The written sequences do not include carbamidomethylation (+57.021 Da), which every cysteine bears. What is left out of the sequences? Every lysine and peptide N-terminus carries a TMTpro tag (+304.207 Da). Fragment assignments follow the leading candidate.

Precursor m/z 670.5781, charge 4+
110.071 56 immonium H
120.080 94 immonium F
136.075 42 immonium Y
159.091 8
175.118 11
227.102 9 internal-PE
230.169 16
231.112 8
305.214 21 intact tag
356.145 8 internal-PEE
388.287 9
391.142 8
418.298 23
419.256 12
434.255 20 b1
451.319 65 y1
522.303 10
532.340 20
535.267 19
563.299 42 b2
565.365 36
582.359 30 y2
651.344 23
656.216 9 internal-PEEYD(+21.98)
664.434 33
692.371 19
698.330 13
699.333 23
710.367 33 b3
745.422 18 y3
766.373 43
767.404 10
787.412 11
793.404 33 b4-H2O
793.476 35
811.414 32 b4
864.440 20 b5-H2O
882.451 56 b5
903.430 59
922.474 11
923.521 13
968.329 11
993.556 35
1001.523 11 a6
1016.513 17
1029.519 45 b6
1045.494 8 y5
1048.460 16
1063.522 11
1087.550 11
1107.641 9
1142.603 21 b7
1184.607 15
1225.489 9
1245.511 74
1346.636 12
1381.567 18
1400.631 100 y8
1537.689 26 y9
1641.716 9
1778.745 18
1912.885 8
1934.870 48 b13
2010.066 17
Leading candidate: EEFTAFLHPEEYDYMK + a sodium ion in place of a proton (+21.982 Da) (site open), 0.90
Protein: Calumenin (Calu, O35887); Measured neutral mass: 2678.283 Da

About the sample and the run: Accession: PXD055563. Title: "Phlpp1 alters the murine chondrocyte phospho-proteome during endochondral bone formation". The sample comes from Mus musculus. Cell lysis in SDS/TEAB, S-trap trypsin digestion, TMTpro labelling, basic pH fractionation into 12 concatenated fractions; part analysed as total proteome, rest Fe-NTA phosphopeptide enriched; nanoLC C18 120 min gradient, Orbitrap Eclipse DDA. Conditions of this sample: material: chondrocytes; extract: total protein (unenriched); fraction: 12. Proteolytic enzyme: trypsin.